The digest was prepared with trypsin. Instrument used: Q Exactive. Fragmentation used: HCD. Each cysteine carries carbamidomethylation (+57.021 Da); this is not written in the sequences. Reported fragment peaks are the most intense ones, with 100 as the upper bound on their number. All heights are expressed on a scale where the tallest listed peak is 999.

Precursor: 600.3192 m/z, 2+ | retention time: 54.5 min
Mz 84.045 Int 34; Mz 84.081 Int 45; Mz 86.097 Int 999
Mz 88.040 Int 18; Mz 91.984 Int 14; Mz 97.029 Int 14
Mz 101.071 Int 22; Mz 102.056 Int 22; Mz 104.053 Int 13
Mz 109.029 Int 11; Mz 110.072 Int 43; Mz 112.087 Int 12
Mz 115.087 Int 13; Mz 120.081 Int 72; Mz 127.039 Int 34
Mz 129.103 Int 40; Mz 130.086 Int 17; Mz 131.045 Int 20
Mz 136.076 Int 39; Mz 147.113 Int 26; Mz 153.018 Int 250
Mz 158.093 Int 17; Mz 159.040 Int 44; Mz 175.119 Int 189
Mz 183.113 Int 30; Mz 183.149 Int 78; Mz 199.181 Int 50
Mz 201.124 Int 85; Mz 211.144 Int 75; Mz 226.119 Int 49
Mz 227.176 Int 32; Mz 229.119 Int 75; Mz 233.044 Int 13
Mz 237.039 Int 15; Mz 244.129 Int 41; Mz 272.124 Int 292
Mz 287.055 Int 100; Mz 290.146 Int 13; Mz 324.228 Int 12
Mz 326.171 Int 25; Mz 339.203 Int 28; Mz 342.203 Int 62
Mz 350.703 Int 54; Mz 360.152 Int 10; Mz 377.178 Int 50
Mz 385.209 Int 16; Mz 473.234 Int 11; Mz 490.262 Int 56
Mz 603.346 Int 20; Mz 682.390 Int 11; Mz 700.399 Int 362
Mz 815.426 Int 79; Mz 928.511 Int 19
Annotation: y1 +R at 175.119, y2 +D at 290.146, y3 +S at 377.178, y4 +I at 490.262, y5 +I at 603.346, y6 +P at 700.399, y6++ at 350.703, y7 +D at 815.426, y8 +L at 928.511, b1 +(+43.01)-D at 159.040, b2 +L at 272.124, b3 +L at 385.209, y1-NH3 at 158.093, y3-NH3 at 360.152, y4-NH3 at 473.234, y6-H2O at 682.390, a1 at 131.045, a2 at 244.129, internal IS-H2O at 183.113, internal PI-CO at 183.149, internal LL-CO at 199.181, internal IS at 201.124, internal PI at 211.144, internal LL at 227.176, internal LD at 229.119, internal PII at 324.228, internal LDP at 326.171, internal LLD at 342.203, imm(L/I) at 86.097, imm(D) at 88.040, imm(R-NH3) at 112.087
Possible sequences:
1. (+43.01)-DLLDPIISDR (confidence 90%)
PTMs: carbamylation on the N-terminus; Precursor mass error: +3.7 ppm; Intensity explained: 76%; Backbone bonds with an ion: 9 of 9; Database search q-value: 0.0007; Measured neutral mass: 1198.624 Da